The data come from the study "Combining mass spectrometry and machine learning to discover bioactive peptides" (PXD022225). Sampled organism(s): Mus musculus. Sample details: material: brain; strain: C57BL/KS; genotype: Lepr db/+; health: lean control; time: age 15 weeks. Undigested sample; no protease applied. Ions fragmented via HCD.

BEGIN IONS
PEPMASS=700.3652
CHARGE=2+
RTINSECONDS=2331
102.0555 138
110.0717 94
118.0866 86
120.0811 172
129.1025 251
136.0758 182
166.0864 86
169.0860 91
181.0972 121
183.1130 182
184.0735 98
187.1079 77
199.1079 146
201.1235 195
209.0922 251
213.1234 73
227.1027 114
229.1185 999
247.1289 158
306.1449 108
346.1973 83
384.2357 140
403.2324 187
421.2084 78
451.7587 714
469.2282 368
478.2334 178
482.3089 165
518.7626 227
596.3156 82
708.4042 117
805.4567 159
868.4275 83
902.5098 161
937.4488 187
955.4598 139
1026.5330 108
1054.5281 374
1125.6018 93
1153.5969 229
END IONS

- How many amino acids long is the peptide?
  It has 13 residues.

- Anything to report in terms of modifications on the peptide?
  No.

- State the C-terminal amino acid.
  Valine (V).

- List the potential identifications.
  1. RINPDGSQSVVEV (almost certain)

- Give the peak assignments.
  * 102.0555 = immonium E
* 118.0866 = y1
* 187.1079 = SV internal
* 229.1185 = y2-H2O
* 247.1289 = y2
* 346.1973 = y3
* 384.2357 = b3
* 469.2282 = b9-H2O 2+
* 478.2334 = b9 2+
* 518.7626 = b10-H2O 2+
* 596.3156 = b5
* 868.4275 = b8
* 937.4488 = b9-H2O
* 955.4598 = b9
* 1026.5330 = a10
* 1054.5281 = b10
* 1125.6018 = a11
* 1153.5969 = b11

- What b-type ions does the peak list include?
  b3, b5, b8, b9, b10 and b11.

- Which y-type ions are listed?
  y1, y2 and y3.

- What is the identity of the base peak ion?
  Ion y2-H2O is the peak at m/z 229.1185: the last 2 residues (EV), charge 1+ after loss of water.

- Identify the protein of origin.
  Protein canopy homolog 2 (Cnpy2, Q9QXT0), residues 57 to 69.